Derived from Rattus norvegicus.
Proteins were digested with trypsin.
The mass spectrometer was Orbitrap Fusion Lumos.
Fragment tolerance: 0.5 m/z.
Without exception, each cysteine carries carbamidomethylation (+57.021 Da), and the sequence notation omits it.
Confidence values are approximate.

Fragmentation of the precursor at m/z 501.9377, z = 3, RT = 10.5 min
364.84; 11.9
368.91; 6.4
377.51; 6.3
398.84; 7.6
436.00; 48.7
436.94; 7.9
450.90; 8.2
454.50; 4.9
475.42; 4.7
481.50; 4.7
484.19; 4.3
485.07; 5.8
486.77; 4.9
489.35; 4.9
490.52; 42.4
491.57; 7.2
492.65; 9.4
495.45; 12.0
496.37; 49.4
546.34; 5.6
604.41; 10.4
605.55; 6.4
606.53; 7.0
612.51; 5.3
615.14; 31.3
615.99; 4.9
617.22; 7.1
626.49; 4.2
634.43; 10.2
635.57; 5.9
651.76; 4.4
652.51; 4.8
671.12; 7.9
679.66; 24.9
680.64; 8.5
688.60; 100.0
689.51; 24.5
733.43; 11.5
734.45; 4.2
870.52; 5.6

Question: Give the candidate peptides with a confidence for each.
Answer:
* KFTEKHEWVTAK (99%)

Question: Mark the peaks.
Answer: [(604.41, "y5"), (733.43, "y6"), (870.52, "y7"), (436.00, "y7++"), (615.14, "y10++"), (688.60, "y11++"), (634.43, "b5"), (450.90, "b7++"), (489.35, "b4-NH3"), (679.66, "b11++ or y11-H2O++"), (496.37, "parent-H2O+++"), (734.45, "y6 13C")]

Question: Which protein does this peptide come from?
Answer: Glycine cleavage system H protein, mitochondrial (Gcsh, Q5I0P2), residues 49 to 60; the same sequence is also encoded elsewhere (other genes: 4).

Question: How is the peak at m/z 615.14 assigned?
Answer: m/z 615.14 is assigned as y10++, that is, the last 10 residues (TEKHEWVTAK), charge 2+.

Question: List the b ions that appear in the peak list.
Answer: b5 and b7.

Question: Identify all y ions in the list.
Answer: y5, y6, y7, y10 and y11.